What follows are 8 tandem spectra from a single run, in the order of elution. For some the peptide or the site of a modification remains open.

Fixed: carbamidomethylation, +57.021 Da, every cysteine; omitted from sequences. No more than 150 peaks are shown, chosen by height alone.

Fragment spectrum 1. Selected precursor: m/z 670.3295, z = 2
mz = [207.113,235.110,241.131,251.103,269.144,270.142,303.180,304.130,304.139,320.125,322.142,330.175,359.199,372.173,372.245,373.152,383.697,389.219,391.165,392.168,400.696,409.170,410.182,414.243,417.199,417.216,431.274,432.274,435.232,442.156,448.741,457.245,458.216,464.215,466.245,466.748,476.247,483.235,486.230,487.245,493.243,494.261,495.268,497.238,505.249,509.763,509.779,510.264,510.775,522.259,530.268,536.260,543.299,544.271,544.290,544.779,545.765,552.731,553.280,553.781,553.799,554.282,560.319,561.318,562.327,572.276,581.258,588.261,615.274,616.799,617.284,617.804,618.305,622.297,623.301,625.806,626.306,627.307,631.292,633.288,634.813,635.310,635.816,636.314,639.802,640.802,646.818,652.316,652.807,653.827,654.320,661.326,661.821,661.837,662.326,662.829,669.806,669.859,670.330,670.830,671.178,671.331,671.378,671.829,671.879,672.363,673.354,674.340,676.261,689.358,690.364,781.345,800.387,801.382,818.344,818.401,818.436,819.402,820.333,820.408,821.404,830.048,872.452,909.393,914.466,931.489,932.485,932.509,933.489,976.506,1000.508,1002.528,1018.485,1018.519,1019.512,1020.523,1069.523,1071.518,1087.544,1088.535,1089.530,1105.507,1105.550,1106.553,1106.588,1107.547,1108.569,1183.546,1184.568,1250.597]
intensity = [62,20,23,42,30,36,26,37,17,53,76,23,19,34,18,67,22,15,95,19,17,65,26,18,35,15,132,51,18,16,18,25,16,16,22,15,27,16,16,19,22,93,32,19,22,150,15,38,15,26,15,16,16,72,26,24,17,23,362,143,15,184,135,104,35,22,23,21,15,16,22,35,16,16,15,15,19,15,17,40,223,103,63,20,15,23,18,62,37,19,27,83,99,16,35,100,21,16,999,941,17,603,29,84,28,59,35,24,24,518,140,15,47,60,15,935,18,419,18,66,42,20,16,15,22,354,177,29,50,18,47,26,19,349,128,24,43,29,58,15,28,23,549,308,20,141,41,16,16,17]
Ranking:
* AYSSIEEEKQR (0.99)
Modifications: none
Mass error: +2.2 ppm
Intensity explained: 82%
Bond coverage: 9 of 10
Source protein: Uncharacterized protein (EDS130_LOCUS120, A0A815WUB6)
Measured neutral mass: 1338.644 Da
What each peak is:
m/z 303.180: y(2)
m/z 431.274: y(3)
m/z 560.319: y(4)
m/z 689.358: y(5)
m/z 818.401: y(6)
m/z 931.489: y(7)
m/z 466.245: y(7) 2+
m/z 1018.519: y(8)
m/z 509.763: y(8) 2+
m/z 1105.550: y(9)
m/z 553.280: y(9) 2+
m/z 634.813: y(10) 2+
m/z 235.110: b(2)
m/z 322.142: b(3)
m/z 409.170: b(4)
m/z 522.259: b(5)
m/z 909.393: b(8)
m/z 414.243: y(3)-NH3
m/z 543.299: y(4)-NH3
m/z 800.387: y(6)-H2O
m/z 801.382: y(6)-NH3
m/z 400.696: y(6)-H2O 2+
m/z 914.466: y(7)-NH3
m/z 457.245: y(7)-H2O 2+
m/z 1000.508: y(8)-H2O
m/z 1087.544: y(9)-H2O
m/z 544.271: y(9)-H2O 2+
m/z 1250.597: y(10)-H2O
m/z 625.806: y(10)-H2O 2+
m/z 626.306: y(10)-NH3 2+
m/z 304.130: b(3)-H2O
m/z 391.165: b(4)-H2O
m/z 633.288: b(6)-H2O
m/z 207.113: a(2)
m/z 494.261: a(5)
m/z 661.326: prec-H2O 2+
m/z 661.821: prec-NH3 2+
m/z 670.330: prec 2+
m/z 251.103: int YS
m/z 417.199: int SSIE
m/z 392.168: b(4)-H2O isotope
m/z 432.274: y(3) isotope
m/z 466.748: y(7) 2+ isotope
m/z 495.268: a(5) isotope
m/z 510.264: y(8) 2+ isotope
m/z 553.781: y(9) 2+ isotope
m/z 554.282: y(9) 2+ 2nd isotope
m/z 561.318: y(4) isotope
m/z 562.327: y(4) 2nd isotope
m/z 635.310: y(10) 2+ isotope
m/z 635.816: y(10) 2+ 2nd isotope
m/z 636.314: y(10) 2+ 3rd isotope
m/z 662.326: prec-NH3 2+ isotope
m/z 670.830: prec 2+ isotope
m/z 671.331: prec 2+ 2nd isotope
m/z 671.829: prec 2+ 3rd isotope
m/z 690.364: y(5) isotope
m/z 819.402: y(6) isotope
m/z 820.408: y(6) 2nd isotope
m/z 821.404: y(6) 3rd isotope
m/z 932.485: y(7) isotope
m/z 933.489: y(7) 2nd isotope
m/z 1106.553: y(9) isotope
m/z 1107.547: y(9) 2nd isotope

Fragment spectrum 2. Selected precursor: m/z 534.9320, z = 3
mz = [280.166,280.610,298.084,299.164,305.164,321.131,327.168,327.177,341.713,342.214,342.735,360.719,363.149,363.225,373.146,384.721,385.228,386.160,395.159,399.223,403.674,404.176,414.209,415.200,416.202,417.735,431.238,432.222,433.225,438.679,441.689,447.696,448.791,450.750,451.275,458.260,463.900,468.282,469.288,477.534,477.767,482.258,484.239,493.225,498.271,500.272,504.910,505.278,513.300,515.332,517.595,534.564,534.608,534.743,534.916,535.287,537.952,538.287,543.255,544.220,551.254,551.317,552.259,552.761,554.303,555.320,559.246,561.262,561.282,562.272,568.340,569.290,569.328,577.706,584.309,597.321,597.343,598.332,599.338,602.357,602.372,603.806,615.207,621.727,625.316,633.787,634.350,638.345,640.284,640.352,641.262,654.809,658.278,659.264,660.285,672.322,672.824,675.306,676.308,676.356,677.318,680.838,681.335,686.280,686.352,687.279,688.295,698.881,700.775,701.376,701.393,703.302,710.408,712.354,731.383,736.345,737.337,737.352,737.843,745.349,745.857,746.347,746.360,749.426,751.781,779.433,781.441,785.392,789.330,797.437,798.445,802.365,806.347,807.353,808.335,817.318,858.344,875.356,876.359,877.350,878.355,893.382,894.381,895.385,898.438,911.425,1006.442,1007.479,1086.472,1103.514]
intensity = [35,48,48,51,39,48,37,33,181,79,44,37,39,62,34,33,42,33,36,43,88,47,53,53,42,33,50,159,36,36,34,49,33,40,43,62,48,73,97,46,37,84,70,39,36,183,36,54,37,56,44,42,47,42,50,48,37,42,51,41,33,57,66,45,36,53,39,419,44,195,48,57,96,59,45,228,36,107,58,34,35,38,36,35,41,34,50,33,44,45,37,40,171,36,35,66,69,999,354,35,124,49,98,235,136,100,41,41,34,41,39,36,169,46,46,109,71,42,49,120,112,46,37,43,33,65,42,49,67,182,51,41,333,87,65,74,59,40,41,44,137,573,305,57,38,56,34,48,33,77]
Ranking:
* IEKEPISMNEQER (0.99)
Modifications: none
Mass error: +1.4 ppm
Intensity explained: 53%
Bond coverage: 9 of 12
Source protein: SH3 domain-containing protein (XAT740_LOCUS54188, A0A816EDA3)
Measured neutral mass: 1601.774 Da
What each peak is:
m/z 432.222: y(3)
m/z 561.262: y(4)
m/z 675.306: y(5)
m/z 806.347: y(6)
m/z 403.674: y(6) 2+
m/z 893.382: y(7)
m/z 1103.514: y(9)
m/z 552.259: y(9) 2+
m/z 680.838: y(11) 2+
m/z 745.349: y(12) 2+
m/z 500.272: b(4)
m/z 597.321: b(5)
m/z 299.164: b(5) 2+
m/z 710.408: b(6)
m/z 797.437: b(7)
m/z 399.223: b(7) 2+
m/z 414.209: y(3)-H2O
m/z 543.255: y(4)-H2O
m/z 658.278: y(5)-NH3
m/z 789.330: y(6)-NH3
m/z 395.159: y(6)-NH3 2+
m/z 875.356: y(7)-H2O
m/z 876.359: y(7)-NH3
m/z 438.679: y(7)-NH3 2+
m/z 1086.472: y(9)-NH3
m/z 672.322: y(11)-NH3 2+
m/z 736.345: y(12)-H2O 2+
m/z 482.258: b(4)-H2O
m/z 779.433: b(7)-H2O
m/z 569.328: a(5)
m/z 468.282: int KEPI
m/z 484.239: int EKEP
m/z 404.176: y(6) 2+ isotope
m/z 433.225: y(3) isotope
m/z 552.761: y(9) 2+ isotope
m/z 672.824: y(11)-NH3 2+ isotope
m/z 676.308: y(5) isotope
m/z 677.318: y(5) 2nd isotope
m/z 745.857: y(12) 2+ isotope
m/z 746.360: y(12) 2+ 2nd isotope
m/z 798.445: b(7) isotope
m/z 807.353: y(6) isotope
m/z 894.381: y(7) isotope
m/z 895.385: y(7) 2nd isotope

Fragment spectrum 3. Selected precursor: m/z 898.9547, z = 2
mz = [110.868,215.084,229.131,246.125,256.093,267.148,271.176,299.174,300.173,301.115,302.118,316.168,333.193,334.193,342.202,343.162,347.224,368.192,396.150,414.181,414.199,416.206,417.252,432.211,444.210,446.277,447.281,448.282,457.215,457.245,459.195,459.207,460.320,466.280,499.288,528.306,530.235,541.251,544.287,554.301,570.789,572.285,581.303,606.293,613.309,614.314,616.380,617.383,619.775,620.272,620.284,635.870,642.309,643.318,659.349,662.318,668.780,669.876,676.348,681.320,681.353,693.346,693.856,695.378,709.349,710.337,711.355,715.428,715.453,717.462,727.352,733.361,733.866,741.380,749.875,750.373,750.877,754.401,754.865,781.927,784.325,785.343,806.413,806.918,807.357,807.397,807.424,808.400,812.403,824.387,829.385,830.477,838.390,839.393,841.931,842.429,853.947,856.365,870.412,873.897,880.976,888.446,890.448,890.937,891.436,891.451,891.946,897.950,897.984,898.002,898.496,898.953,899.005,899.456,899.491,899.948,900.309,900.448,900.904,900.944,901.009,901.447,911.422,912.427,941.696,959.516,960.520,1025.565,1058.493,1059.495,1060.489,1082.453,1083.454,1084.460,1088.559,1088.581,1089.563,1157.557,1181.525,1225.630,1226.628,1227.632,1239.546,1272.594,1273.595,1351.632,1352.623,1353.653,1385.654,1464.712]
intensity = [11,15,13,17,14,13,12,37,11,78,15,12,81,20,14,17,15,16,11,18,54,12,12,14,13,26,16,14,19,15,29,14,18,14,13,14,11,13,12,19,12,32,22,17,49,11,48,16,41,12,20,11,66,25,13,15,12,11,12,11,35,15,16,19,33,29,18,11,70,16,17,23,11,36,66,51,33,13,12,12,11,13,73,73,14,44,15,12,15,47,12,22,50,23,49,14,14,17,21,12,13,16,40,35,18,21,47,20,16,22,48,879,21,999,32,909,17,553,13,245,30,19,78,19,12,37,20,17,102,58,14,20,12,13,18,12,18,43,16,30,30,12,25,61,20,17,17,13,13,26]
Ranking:
* NAICLHEEDVGILWK (0.65)
* NAICIHEEDVGLLWK (0.30)
Leucine and isoleucine cannot be told apart here.
Measured neutral mass: 1795.895 Da
What each peak is (top candidate):
m/z 333.193: y(2)
m/z 446.277: y(3)
m/z 616.380: y(5)
m/z 715.453: y(6)
m/z 830.477: y(7)
m/z 959.516: y(8)
m/z 1088.559: y(9)
m/z 1225.630: y(10)
m/z 613.309: y(10) 2+
m/z 749.875: y(12) 2+
m/z 806.413: y(13) 2+
m/z 841.931: y(14) 2+
m/z 299.174: b(3)
m/z 459.207: b(4)
m/z 572.285: b(5)
m/z 709.349: b(6)
m/z 838.390: b(7)
m/z 1082.453: b(9)
m/z 1181.525: b(10)
m/z 619.775: b(11) 2+
m/z 1351.632: b(12)
m/z 1464.712: b(13)
m/z 316.168: y(2)-NH3
m/z 271.176: a(3)
m/z 681.353: a(6)
m/z 890.448: prec-NH3 2+
m/z 898.953: prec 2+
m/z 396.150: int HEE
m/z 334.193: y(2) isotope
m/z 447.281: y(3) isotope
m/z 617.383: y(5) isotope
m/z 620.272: b(11) 2+ isotope
m/z 750.373: y(12) 2+ isotope
m/z 750.877: y(12) 2+ 2nd isotope
m/z 806.918: y(13) 2+ isotope
m/z 807.424: y(13) 2+ 2nd isotope
m/z 839.393: b(7) isotope
m/z 842.429: y(14) 2+ isotope
m/z 899.456: prec 2+ isotope
m/z 960.520: y(8) isotope
m/z 1083.454: b(9) isotope
m/z 1084.460: b(9) 2nd isotope
m/z 1089.563: y(9) isotope
m/z 1226.628: y(10) isotope
m/z 1227.632: y(10) 2nd isotope

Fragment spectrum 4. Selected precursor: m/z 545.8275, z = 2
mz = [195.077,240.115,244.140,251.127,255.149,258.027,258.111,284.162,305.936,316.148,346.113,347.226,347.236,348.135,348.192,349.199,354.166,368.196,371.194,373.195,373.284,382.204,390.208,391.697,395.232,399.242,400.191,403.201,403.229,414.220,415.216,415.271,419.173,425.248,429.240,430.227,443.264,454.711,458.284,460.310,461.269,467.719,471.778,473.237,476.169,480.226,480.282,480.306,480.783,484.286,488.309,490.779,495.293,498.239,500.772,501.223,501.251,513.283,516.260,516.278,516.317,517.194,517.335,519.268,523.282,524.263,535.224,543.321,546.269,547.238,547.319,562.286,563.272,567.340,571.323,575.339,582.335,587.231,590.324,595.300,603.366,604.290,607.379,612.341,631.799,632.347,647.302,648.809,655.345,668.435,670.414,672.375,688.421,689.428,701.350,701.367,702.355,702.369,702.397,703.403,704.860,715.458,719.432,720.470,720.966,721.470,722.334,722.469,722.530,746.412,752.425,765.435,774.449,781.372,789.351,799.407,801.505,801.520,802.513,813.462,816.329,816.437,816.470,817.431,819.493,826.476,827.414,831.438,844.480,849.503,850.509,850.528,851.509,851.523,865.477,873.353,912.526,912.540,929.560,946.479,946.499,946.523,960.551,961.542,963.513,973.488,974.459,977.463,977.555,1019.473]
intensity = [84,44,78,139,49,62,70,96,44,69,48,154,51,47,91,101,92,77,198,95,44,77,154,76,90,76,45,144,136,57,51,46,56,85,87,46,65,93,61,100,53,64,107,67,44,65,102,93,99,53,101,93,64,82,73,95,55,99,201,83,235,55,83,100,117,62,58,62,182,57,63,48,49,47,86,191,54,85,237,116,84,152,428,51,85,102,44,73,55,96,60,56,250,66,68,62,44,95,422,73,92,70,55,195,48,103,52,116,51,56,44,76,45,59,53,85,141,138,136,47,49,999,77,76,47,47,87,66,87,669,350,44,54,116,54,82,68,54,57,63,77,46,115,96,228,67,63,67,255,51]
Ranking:
* IQELFISLK (0.99)
Modifications: none
Mass error: -2.7 ppm
Intensity explained: 20%
Bond coverage: 6 of 8
Measured neutral mass: 1089.640 Da
What each peak is:
m/z 347.226: y(3)
m/z 460.310: y(4)
m/z 607.379: y(5)
m/z 720.470: y(6)
m/z 849.503: y(7)
m/z 425.248: y(7) 2+
m/z 977.555: y(8)
m/z 371.194: b(3)
m/z 960.551: y(8)-NH3
m/z 480.282: y(8)-H2O 2+
m/z 354.166: b(3)-NH3
m/z 813.462: b(7)-H2O
m/z 480.783: y(8)-H2O 2+ isotope
m/z 721.470: y(6) isotope
m/z 850.509: y(7) isotope
m/z 851.509: y(7) 2nd isotope

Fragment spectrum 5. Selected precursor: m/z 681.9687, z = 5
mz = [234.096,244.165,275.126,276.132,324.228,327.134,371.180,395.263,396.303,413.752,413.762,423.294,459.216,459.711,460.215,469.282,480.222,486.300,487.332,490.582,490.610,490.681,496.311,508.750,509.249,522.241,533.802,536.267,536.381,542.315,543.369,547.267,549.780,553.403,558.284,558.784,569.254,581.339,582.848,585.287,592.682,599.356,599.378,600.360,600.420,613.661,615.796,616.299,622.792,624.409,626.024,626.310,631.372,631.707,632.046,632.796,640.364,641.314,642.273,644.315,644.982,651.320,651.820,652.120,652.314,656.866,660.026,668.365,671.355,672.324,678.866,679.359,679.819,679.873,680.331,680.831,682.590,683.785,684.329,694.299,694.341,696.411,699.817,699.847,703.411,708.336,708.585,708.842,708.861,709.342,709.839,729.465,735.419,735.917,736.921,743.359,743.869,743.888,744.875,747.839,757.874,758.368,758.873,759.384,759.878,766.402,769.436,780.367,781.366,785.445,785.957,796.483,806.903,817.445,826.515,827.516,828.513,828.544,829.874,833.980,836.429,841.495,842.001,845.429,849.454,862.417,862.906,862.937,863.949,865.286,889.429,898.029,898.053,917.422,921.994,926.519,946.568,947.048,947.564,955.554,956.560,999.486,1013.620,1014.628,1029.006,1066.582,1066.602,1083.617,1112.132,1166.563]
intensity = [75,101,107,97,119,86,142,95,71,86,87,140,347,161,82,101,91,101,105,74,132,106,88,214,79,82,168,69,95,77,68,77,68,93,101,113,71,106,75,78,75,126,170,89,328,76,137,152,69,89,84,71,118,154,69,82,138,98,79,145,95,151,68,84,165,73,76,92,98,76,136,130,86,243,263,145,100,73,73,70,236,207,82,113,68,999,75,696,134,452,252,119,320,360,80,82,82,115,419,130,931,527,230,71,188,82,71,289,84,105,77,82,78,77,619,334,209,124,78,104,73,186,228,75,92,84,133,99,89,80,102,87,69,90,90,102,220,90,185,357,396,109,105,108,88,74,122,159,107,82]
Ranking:
* HNAELSQHVVDAGGVPLLVLCLQEPEIALKR (0.99)
Modifications: only the fixed ones
Mass error: -4.9 ppm
Intensity explained: 52%
Bond coverage: 20 of 30
Source protein: Sperm-associated antigen 6 (EDS130_LOCUS35030, A0A815JVJ3)
Measured neutral mass: 3404.807 Da
What each peak is:
m/z 487.332: y(4)
m/z 600.420: y(5)
m/z 729.465: y(6)
m/z 826.515: y(7)
m/z 413.762: y(7) 2+
m/z 955.554: y(8)
m/z 1083.617: y(9)
m/z 542.315: y(9) 2+
m/z 678.866: y(11) 2+
m/z 735.419: y(12) 2+
m/z 490.610: y(12) 3+
m/z 841.495: y(14) 2+
m/z 898.029: y(15) 2+
m/z 946.568: y(16) 2+
m/z 631.372: y(16) 3+
m/z 652.314: b(6)
m/z 780.367: b(7)
m/z 917.422: b(8)
m/z 459.216: b(8) 2+
m/z 508.750: b(9) 2+
m/z 558.284: b(10) 2+
m/z 615.796: b(11) 2+
m/z 651.320: b(12) 2+
m/z 679.819: b(13) 2+
m/z 708.336: b(14) 2+
m/z 757.874: b(15) 2+
m/z 862.937: b(17) 2+
m/z 469.282: y(8)-H2O 2+
m/z 1066.602: y(9)-NH3
m/z 533.802: y(9)-NH3 2+
m/z 234.096: b(2)-H2O
m/z 547.267: b(5)-H2O
m/z 549.780: b(10)-NH3 2+
m/z 699.817: b(14)-NH3 2+
m/z 889.429: a(8)
m/z 324.228: int PLL
m/z 536.381: int PLLVL
m/z 696.411: int PLLVLC
m/z 509.249: b(9) 2+ isotope
m/z 558.784: b(10) 2+ isotope
m/z 616.299: b(11) 2+ isotope
m/z 631.707: y(16) 3+ isotope
m/z 632.046: y(16) 3+ 2nd isotope
m/z 651.820: b(12) 2+ isotope
m/z 708.842: b(14) 2+ isotope
m/z 709.342: b(14) 2+ 2nd isotope
m/z 709.839: b(14) 2+ 3rd isotope
m/z 735.917: y(12) 2+ isotope
m/z 781.366: b(7) isotope
m/z 827.516: y(7) isotope
m/z 828.513: y(7) 2nd isotope
m/z 842.001: y(14) 2+ isotope
m/z 956.560: y(8) isotope

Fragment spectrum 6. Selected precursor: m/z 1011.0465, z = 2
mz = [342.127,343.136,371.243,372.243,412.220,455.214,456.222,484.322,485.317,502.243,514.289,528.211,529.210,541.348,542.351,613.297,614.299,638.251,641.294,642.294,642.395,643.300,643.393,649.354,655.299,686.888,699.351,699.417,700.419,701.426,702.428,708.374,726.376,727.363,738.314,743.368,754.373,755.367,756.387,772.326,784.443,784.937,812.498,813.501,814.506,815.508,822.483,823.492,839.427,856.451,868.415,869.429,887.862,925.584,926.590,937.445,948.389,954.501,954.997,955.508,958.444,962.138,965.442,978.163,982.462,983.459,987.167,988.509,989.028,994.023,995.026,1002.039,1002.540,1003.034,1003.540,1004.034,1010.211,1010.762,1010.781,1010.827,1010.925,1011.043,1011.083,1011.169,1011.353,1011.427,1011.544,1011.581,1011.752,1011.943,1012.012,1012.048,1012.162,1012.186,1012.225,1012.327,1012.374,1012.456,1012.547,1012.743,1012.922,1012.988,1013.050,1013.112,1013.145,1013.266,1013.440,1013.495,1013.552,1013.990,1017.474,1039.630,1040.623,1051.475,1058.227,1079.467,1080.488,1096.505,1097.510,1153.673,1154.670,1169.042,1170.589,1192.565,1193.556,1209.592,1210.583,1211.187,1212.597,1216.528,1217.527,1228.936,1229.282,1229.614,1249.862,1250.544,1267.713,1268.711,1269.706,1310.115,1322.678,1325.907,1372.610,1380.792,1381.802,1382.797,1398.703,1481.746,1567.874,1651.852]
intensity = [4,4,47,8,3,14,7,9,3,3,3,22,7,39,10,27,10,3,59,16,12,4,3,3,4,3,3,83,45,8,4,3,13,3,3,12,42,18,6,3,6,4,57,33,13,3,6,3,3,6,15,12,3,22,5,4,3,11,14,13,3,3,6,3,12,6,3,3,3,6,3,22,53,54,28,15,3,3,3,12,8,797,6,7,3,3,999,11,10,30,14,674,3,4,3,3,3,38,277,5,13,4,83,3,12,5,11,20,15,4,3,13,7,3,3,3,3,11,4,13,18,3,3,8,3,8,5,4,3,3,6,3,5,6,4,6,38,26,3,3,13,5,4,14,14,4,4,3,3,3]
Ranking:
* LPDEWLNNNILGTGLPVR (0.99)
Modifications: none
Mass error: +2.1 ppm
Intensity explained: 42%
Bond coverage: 13 of 17
Source protein: Sodefrin repeats A (B3G3Z6)
Measured neutral mass: 2020.078 Da
What each peak is:
m/z 371.243: y(3)
m/z 484.322: y(4)
m/z 541.348: y(5)
m/z 642.395: y(6)
m/z 699.417: y(7)
m/z 812.498: y(8)
m/z 925.584: y(9)
m/z 1039.630: y(10)
m/z 1153.673: y(11)
m/z 1267.713: y(12)
m/z 1380.792: y(13)
m/z 954.501: y(17) 2+
m/z 455.214: b(4)
m/z 641.294: b(5)
m/z 754.373: b(6)
m/z 868.415: b(7)
m/z 982.462: b(8)
m/z 1096.505: b(9)
m/z 1209.592: b(10)
m/z 1322.678: b(11)
m/z 965.442: b(8)-NH3
m/z 1079.467: b(9)-NH3
m/z 1192.565: b(10)-NH3
m/z 613.297: a(5)
m/z 1002.039: prec-H2O 2+
m/z 1002.540: prec-NH3 2+
m/z 1011.043: prec 2+
m/z 342.127: int PDE
m/z 343.136: int NNN
m/z 456.222: int LNNN
m/z 528.211: int PDEW
m/z 372.243: y(3) isotope
m/z 529.210: int PDEW isotope
m/z 542.351: y(5) isotope
m/z 614.299: a(5) isotope
m/z 642.294: b(5) isotope
m/z 643.300: b(5) 2nd isotope
m/z 643.393: y(6) isotope
m/z 700.419: y(7) isotope
m/z 701.426: y(7) 2nd isotope
m/z 702.428: y(7) 3rd isotope
m/z 813.501: y(8) isotope
m/z 814.506: y(8) 2nd isotope
m/z 815.508: y(8) 3rd isotope
m/z 926.590: y(9) isotope
m/z 954.997: y(17) 2+ isotope
m/z 983.459: b(8) isotope
m/z 1003.034: prec-NH3 2+ isotope
m/z 1003.540: prec-NH3 2+ 2nd isotope
m/z 1004.034: prec-NH3 2+ 3rd isotope
m/z 1097.510: b(9) isotope
m/z 1154.670: y(11) isotope
m/z 1268.711: y(12) isotope
m/z 1269.706: y(12) 2nd isotope
m/z 1381.802: y(13) isotope
m/z 1382.797: y(13) 2nd isotope

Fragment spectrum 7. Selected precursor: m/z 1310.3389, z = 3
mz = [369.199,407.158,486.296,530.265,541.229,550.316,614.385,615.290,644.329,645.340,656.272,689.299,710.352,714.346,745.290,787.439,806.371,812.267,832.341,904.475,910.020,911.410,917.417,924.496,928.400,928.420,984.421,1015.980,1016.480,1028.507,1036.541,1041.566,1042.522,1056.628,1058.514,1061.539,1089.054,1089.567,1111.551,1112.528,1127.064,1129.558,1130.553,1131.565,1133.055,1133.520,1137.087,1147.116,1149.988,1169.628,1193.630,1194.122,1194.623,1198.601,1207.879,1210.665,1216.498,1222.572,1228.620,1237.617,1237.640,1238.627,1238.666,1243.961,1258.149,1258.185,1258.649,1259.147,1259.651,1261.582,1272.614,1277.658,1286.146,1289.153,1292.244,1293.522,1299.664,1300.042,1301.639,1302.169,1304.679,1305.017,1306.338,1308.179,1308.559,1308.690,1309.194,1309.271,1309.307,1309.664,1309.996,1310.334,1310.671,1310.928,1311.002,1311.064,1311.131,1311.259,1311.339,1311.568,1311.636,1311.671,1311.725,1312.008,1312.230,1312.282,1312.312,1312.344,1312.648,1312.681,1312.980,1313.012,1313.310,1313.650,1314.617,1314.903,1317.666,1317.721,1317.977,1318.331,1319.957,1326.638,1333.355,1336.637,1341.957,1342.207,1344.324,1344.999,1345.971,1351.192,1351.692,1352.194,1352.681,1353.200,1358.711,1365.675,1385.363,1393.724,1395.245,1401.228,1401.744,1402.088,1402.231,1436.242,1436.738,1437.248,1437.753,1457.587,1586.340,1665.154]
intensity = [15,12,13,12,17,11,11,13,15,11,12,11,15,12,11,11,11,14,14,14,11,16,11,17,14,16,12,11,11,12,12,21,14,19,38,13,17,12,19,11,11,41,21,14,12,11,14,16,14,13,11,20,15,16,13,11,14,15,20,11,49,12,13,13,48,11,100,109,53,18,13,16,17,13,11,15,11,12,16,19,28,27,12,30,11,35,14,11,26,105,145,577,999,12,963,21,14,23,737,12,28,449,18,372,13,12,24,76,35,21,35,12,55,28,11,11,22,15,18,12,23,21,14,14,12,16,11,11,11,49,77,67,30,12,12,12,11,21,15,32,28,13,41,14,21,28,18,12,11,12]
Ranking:
* LSSLNEDWLAVSVPFNFYTTSEMLQSILEKPLEK (0.60)
* another sequence or form (0.40)
Measured neutral mass: 3927.995 Da
What each peak is:
m/z 486.296: y(4)
m/z 614.385: y(5)
m/z 1056.628: y(9)
m/z 1258.149: y(21) 2+
m/z 1351.192: y(23) 2+
m/z 1436.242: y(25) 2+
m/z 644.329: b(6)
m/z 1058.514: b(9)
m/z 1129.558: b(10)
m/z 1228.620: b(11)
m/z 1127.064: y(19)-H2O 2+
m/z 1342.207: y(23)-H2O 2+
m/z 928.400: b(8)-NH3
m/z 1111.551: b(10)-H2O
m/z 1112.528: b(10)-NH3
m/z 1304.679: prec-NH3 3+
m/z 1310.334: prec 3+
m/z 1130.553: b(10) isotope
m/z 1131.565: b(10) 2nd isotope
m/z 1258.649: y(21) 2+ isotope
m/z 1259.147: y(21) 2+ 2nd isotope
m/z 1259.651: y(21) 2+ 3rd isotope
m/z 1305.017: prec-NH3 3+ isotope
m/z 1310.671: prec 3+ isotope
m/z 1311.002: prec 3+ 2nd isotope
m/z 1351.692: y(23) 2+ isotope
m/z 1352.194: y(23) 2+ 2nd isotope
m/z 1436.738: y(25) 2+ isotope
m/z 1437.248: y(25) 2+ 2nd isotope
m/z 1437.753: y(25) 2+ 3rd isotope

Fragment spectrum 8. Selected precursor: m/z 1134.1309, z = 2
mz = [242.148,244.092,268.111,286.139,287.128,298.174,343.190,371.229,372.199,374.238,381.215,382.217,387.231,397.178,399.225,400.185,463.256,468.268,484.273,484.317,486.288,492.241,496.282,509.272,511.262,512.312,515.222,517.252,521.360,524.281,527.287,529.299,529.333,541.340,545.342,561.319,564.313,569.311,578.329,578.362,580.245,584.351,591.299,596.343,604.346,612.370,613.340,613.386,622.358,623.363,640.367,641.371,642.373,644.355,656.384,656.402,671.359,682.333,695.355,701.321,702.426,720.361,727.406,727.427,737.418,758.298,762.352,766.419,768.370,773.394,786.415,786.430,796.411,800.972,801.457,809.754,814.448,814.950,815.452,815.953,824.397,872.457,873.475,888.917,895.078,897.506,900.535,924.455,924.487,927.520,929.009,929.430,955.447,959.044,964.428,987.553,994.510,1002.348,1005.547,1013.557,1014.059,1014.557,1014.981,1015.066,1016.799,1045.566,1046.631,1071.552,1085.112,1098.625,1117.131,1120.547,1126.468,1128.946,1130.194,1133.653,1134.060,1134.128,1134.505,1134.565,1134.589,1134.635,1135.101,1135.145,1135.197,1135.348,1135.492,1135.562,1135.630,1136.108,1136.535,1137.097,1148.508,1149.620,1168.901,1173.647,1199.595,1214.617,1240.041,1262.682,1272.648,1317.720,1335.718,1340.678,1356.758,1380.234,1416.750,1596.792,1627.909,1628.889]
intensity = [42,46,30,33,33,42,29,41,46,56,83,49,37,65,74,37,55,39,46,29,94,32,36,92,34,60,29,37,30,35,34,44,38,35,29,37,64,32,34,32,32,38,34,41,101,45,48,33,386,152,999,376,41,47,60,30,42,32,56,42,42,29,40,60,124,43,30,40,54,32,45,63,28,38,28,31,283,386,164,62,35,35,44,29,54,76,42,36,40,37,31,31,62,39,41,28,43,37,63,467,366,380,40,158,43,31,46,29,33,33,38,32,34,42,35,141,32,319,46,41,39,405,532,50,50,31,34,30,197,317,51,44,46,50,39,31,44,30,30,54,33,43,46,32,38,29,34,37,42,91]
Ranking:
* LQPSTLPPVLVQAVEMIFER (0.60)
* LQPSTLPPVLVQAVEMLFER (0.30)
Leucine and isoleucine cannot be told apart here.
Measured neutral mass: 2266.247 Da
What each peak is (top candidate):
m/z 564.313: y(4)
m/z 695.355: y(5)
m/z 824.397: y(6)
m/z 994.510: y(8)
m/z 1627.909: y(14)
m/z 814.448: y(14) 2+
m/z 1013.557: y(18) 2+
m/z 242.148: b(2)
m/z 527.287: b(5)
m/z 640.367: b(6)
m/z 737.418: b(7)
m/z 1046.631: b(10)
m/z 1416.750: y(12)-NH3
m/z 509.272: b(5)-H2O
m/z 622.358: b(6)-H2O
m/z 612.370: a(6)
m/z 1134.128: prec 2+
m/z 286.139: int PST
m/z 399.225: int PSTL
m/z 623.363: b(6)-H2O isotope
m/z 641.371: b(6) isotope
m/z 642.373: b(6) 2nd isotope
m/z 814.950: y(14) 2+ isotope
m/z 815.452: y(14) 2+ 2nd isotope
m/z 815.953: y(14) 2+ 3rd isotope
m/z 1014.059: y(18) 2+ isotope
m/z 1014.557: y(18) 2+ 2nd isotope
m/z 1015.066: y(18) 2+ 3rd isotope

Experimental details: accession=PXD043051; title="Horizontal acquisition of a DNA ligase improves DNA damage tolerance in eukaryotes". The sample was obtained from Adineta vaga. Experimental condition: material: whole animal soluble protein extract. The digestion used trypsin. Data were collected on timsTOF Pro.